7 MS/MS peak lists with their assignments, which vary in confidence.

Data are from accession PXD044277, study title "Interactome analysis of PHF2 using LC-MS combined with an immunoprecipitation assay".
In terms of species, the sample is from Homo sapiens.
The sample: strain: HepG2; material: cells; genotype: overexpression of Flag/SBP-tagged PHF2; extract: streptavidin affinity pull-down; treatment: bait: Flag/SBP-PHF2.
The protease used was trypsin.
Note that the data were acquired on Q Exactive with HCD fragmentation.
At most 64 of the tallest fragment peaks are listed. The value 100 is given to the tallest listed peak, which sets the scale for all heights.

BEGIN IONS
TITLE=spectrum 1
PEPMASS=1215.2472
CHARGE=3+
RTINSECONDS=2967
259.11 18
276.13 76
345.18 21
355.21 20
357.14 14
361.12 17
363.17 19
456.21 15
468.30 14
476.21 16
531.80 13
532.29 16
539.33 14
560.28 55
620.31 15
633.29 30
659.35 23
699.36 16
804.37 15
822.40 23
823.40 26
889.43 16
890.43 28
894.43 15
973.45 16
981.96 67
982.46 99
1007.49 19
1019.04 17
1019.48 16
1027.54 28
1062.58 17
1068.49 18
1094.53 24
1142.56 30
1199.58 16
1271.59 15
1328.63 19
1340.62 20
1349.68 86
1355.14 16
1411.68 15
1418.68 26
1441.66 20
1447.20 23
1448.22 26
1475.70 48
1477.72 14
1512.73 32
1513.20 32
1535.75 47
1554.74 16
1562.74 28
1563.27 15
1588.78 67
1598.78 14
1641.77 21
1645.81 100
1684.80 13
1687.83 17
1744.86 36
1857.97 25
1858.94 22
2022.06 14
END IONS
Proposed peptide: FQSSAVMALQEAC(cam)EAYLVGLFE(cam)DTNLC(cam)AIHAK (prob. 0.55); alternatively FQSSAVMALQEAC(cam)EAYLVGLFED(cam)TNLC(cam)AIHAK (prob. 0.20)
Positional isomers that this scan does not fully resolve.
Annotated peaks, taking the likeliest candidate: y3 355.21, y4 468.30, y5 539.33, y6 699.36, y9 1027.54, y10 1142.56, y11 1328.63, y12 1475.70, y13 1588.78, y14 1645.81, y14^2 823.40, y15 1744.86, y16 1857.97, y23^2 1355.14, y24^2 1411.68, y25^2 1447.20, y26^2 1512.73, y29^3 1094.53, y30^2 1684.80, b2 276.13, b3 363.17, b6 620.31, b8 822.40, b2-17 259.11, b8-18 804.37, SSAV internal 345.18, EAC(cam) internal 361.12

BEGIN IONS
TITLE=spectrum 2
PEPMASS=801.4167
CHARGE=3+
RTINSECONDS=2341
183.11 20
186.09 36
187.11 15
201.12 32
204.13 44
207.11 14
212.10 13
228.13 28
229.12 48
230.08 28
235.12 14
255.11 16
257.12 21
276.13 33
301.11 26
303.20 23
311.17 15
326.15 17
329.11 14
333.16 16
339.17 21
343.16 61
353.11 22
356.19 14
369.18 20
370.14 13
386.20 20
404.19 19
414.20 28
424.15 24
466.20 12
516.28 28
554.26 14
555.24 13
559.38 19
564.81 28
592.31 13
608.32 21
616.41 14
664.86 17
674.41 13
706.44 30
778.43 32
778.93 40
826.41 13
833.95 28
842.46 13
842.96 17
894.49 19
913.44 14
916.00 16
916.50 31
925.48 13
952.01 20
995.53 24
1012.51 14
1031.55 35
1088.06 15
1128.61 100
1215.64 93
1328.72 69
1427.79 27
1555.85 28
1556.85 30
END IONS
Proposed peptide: no reliable match

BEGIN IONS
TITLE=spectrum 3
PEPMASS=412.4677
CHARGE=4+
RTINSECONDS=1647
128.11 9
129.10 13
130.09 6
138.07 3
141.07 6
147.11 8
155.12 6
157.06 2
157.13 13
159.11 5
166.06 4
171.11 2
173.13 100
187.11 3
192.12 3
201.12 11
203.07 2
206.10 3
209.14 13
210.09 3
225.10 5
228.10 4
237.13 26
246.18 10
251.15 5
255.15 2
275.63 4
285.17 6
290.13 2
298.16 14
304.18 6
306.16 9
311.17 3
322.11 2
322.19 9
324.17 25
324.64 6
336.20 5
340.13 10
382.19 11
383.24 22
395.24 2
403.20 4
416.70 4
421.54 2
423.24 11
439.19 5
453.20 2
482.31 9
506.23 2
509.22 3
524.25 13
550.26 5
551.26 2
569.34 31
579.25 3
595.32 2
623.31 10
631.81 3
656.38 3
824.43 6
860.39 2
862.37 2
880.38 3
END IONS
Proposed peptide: TVAIHSDVD(-h2o)ASSVHVK (prob. 0.70); alternatively TVAIHSD(-h2o)VDASSVHVK (prob. 0.15)
Positional isomers that this scan does not fully resolve.
From protein: Propionyl-CoA carboxylase alpha chain, mitochondrial (PCCA, P05165) | Position in protein: 89-104
Annotated peaks, taking the likeliest candidate: y1 147.11, y2 246.18, y3 383.24, y3^2 192.12, y4 482.31, y5 569.34, y5^2 285.17, y6 656.38, y8 824.43, y12^2 631.81, y12^3 421.54, b2 201.12, y1-18 129.10, y1-17 130.09, a2 173.13, SV-28 internal 159.11, VA internal 171.11, SV internal 187.11, SD internal 203.07, VH-28 internal 209.14, HS internal 225.10, VH internal 237.13, IH internal 251.15, SVH-18 internal 306.16, HSD-18 internal 322.11, AIH internal 322.19, SVH internal 324.17, VHV internal 336.20, HSD internal 340.13, SVHV internal 423.24, HSDV internal 439.19

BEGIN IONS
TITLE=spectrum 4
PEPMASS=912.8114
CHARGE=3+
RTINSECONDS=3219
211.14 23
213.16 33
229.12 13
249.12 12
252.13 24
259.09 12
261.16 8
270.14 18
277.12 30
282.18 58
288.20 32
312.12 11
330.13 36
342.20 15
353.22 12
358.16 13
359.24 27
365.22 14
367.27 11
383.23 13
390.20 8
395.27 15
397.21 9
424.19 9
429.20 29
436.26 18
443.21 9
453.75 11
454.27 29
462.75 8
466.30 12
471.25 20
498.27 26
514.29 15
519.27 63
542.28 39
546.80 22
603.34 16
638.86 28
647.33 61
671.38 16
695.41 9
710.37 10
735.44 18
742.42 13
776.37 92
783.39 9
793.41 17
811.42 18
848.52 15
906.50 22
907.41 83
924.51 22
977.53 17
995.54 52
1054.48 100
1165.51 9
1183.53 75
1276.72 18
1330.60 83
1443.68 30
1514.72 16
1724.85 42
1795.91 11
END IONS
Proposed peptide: IVEEAPATIAP(ox)LAIFEFMEQC(cam)AIR isolated at M+1 (prob. 0.90)
Calculated mass: 2734.3710 Da | From protein: Acetyl-CoA carboxylase 2 (ACACB, O00763) | Position in protein: 530-553
Annotated peaks: y2 288.20, y3 359.24, y4 519.27, y5 647.33, y6 776.37, y7 907.41, y8 1054.48, y9 1183.53, y10 1330.60, y11 1443.68, y12 1514.72, b2 213.16, b3 342.20, b4 471.25, b5 542.28, b7 710.37, b8 811.42, b9 924.51, b10 995.54, y9-18 1165.51, b8-18 793.41, b9-18 906.50, b10-18 977.53, a5 514.29, VE internal 229.12, FE-28 internal 249.12, PAT-18 internal 252.13, EE internal 259.09, IF internal 261.16, PAT internal 270.14, FE internal 277.12, EEA-18 internal 312.12, EEA internal 330.13, VEE internal 358.16, PATI internal 383.23, IFE internal 390.20, FEF internal 424.19, VEEA internal 429.20, PATIA internal 454.27

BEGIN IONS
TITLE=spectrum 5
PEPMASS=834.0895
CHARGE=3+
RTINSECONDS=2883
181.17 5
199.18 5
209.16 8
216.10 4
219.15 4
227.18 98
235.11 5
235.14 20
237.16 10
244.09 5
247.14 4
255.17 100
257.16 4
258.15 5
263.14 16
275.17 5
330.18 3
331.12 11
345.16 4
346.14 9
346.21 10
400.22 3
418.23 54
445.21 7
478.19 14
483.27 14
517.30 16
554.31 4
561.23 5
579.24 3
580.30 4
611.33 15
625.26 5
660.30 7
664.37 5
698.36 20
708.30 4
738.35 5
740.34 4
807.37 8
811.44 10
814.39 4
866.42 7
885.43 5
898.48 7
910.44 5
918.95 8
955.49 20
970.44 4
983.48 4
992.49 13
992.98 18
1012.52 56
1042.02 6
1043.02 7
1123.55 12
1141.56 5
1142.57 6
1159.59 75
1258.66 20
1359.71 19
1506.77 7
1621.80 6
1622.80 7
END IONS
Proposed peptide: (ac)-LVYVFSQDFTVFGGSLSGAHAQK (prob. 0.85)
Calculated mass: 2499.2434 Da | From protein: Propionyl-CoA carboxylase beta chain, mitochondrial (PCCB, P05166) | Position in protein: 118-140
Annotated peaks: y2 275.17, y3 346.21, y4 483.27, y5 554.31, y6 611.33, y7 698.36, y8 811.44, y9 898.48, y10 955.49, y11 1012.52, y12 1159.59, y12^2 580.30, y13 1258.66, y14 1359.71, y15 1506.77, y16 1621.80, y18^2 918.95, y19^2 992.49, y20^2 1042.02, y21^2 1123.55, b2 255.17, b3 418.23, b4 517.30, b5 664.37, b9 1141.56, y2-18 257.16, y2-17 258.15, y12-17 1142.57, y18-17^2 910.44, y19-18^2 983.48, b2-18 237.16, b3-18 400.22, a2 227.18, SQ internal 216.10, VF-28 internal 219.15, FS internal 235.11, VY-28 internal 235.14, QD internal 244.09, VF internal 247.14, VY internal 263.14, SQD internal 331.12, FSQD internal 478.19, y19^2 M+1 992.98, y16 M+1 1622.80

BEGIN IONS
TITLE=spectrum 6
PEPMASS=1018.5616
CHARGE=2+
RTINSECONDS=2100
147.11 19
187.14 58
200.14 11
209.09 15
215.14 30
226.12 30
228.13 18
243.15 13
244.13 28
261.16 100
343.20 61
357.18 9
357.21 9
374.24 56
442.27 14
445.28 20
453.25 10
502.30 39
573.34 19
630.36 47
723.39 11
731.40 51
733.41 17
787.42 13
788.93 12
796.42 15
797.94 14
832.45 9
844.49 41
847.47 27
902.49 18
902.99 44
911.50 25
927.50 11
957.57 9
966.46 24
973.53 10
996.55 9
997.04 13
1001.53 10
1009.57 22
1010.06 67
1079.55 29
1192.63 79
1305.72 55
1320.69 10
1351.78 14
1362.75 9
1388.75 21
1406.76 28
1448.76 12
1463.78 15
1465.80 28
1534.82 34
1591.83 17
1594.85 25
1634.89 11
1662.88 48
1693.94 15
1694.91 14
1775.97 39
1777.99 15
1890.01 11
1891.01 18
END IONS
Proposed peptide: TIQVENSH(cam)LILTGAGALNK (prob. 0.75)
Annotated peaks: y1 147.11, y2 261.16, y3 374.24, y4 445.28, y5 502.30, y6 573.34, y7 630.36, y8 731.40, y9 844.49, y10 957.57, y13 1351.78, y14 1465.80, y14^2 733.41, y15 1594.85, y15^2 797.94, y16^2 847.47, y17^2 911.50, b2 215.14, b3 343.20, b4 442.27, b8 966.46, b9 1079.55, b10 1192.63, b11 1305.72, b12 1406.76, b13 1463.78, b14 1534.82, b15^2 796.42, b16 1662.88, b17 1775.97, b18 1890.01, y2-18 243.15, y2-17 244.13, y3-17 357.21, y15-18^2 788.93, y17-18^2 902.49, y17-17^2 902.99, b12-18 1388.75, b13-18^2 723.39, b15-18^2 787.42, a2 187.14, a16 1634.89, precursor-17^2 1010.06, QV-28 internal 200.14, QV internal 228.13, QVE internal 357.18, b18 M+1 1891.01

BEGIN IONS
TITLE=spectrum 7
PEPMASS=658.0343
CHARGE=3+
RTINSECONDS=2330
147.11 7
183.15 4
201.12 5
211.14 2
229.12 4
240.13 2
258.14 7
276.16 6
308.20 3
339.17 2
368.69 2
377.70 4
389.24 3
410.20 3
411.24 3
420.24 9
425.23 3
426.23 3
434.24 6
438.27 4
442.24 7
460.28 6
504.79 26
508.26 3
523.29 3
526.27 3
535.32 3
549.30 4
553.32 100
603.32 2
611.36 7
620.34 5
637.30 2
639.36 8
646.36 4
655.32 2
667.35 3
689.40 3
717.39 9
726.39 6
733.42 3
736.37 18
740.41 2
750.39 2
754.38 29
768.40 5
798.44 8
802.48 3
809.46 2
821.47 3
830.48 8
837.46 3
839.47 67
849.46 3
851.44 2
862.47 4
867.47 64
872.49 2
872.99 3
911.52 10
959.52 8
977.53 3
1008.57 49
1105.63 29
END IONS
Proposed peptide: VEGRPGASLPPLD(-h2o)LQALEK (prob. 0.85)
Calculated mass: 1971.0789 Da | From protein: Pyruvate carboxylase, mitochondrial (PC, P11498) | Position in protein: 974-992
Annotated peaks: y1 147.11, y2 276.16, y3 389.24, y4 460.28, y7 798.44, y8 911.52, y9 1008.57, y9^2 504.79, y10 1105.63, y10^2 553.32, y17^2 872.49, b2 229.12, b4 442.24, b7 667.35, b8 754.38, b8^2 377.70, b9 867.47, b9^2 434.24, b8-18 736.37, b8-18^2 368.69, b9-18 849.46, b9-18^2 425.23, a2 201.12, a3 258.14, a7 639.36, a8 726.39, a9 839.47, LP-28 internal 183.15, LP internal 211.14, LPP internal 308.20, D(-h2o)LQ internal 339.17, D(-h2o)LQA internal 410.20, PGASLP internal 523.29, PLD(-h2o)LQ internal 549.30, PLD(-h2o)LQA internal 620.34, PPLD(-h2o)LQ internal 646.36, y17^2 M+1 872.99